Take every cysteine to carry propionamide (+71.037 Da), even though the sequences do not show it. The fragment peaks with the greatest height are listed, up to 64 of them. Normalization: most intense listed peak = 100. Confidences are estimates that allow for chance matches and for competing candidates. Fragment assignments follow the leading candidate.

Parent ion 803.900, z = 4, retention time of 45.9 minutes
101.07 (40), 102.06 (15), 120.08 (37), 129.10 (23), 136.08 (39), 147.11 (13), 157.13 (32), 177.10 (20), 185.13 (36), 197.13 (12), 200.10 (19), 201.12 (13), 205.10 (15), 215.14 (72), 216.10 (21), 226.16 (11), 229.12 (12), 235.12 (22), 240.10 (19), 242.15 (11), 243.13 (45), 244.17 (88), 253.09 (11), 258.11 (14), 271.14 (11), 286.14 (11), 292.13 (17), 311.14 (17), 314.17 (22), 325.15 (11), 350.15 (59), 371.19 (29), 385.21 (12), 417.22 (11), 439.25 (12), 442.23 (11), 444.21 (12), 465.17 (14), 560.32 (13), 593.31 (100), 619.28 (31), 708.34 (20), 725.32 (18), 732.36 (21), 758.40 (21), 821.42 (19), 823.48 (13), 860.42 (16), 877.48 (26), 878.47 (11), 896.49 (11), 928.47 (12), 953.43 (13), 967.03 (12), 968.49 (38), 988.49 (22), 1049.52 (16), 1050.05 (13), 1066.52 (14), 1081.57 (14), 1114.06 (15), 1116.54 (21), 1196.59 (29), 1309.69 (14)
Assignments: 101.07 is imm(Q), 102.06 is imm(E), 120.08 is imm(F), 129.10 is y1-H2O+, 136.08 is imm(Y), 147.11 is y1+, 200.10 is internal QA, 201.12 is internal VE-CO, 215.14 is a2+, 216.10 is internal QS, 226.16 is y2-H2O+, 229.12 is internal VE, 235.12 is internal PH, 240.10 is internal EQ-H2O, 242.15 is internal QL, 243.13 is b2+, 244.17 is y2+, 253.09 is internal HD, 258.11 is internal EQ, 271.14 is internal QAA, 292.13 is internal YQ, 350.15 is internal DPH, 371.19 is b3+, 442.23 is b4+, 444.21 is internal SQLD, 465.17 is internal DPHD, 593.31 is y5+, 708.34 is y6+, 821.42 is y7+, 968.49 is y8+, 1066.52 is b19++, 1081.57 is y9+, 1114.06 is b20-H2O++, 1196.59 is y10+, 1309.69 is y11+
Proposed sequence: IEQAAAVENDKDLYQSQLDIFLDPHDPK [90%]
Mods: none
Elemental formula: C142H218N36O49
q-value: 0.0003
Measured neutral mass: 3211.571 Da

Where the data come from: Cleavage enzyme: trypsin. Acquisition was done on Q Exactive.